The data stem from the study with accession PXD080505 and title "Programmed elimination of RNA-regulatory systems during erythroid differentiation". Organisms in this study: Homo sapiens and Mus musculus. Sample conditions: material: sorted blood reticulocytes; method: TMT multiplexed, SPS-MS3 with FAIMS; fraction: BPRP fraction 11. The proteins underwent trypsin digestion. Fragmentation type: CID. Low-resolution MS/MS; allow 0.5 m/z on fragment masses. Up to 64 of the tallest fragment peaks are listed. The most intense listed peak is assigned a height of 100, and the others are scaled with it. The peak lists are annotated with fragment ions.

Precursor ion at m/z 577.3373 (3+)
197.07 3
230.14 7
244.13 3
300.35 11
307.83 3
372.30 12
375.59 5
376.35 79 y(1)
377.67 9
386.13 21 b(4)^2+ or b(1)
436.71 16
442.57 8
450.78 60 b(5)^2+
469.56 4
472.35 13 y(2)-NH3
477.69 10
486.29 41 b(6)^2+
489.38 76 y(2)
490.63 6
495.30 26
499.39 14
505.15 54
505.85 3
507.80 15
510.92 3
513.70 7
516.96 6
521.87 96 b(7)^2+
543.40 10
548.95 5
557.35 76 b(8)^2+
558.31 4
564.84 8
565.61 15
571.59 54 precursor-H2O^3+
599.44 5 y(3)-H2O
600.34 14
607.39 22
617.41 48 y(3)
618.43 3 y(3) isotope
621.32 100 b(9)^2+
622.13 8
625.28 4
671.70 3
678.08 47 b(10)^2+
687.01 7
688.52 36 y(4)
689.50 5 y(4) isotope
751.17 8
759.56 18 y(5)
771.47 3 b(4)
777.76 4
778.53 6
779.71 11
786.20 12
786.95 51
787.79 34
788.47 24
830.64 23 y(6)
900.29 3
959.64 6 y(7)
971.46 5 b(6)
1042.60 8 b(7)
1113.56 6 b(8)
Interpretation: [TMT6plex]-RQQEEAAAQLK[TMT6plex]
Chance of being right: 99%
Monoisotopic mass: 1728.9888 Da
Share of listed intensity explained: 64%
Bond coverage: 7 of 10
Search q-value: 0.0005
Protein: Regulator of nonsense transcripts 2 (Upf2, A2AT37)
Residues: 111-121
Taxon: Mus musculus
Residues whose order the peaks leave open: R1-E4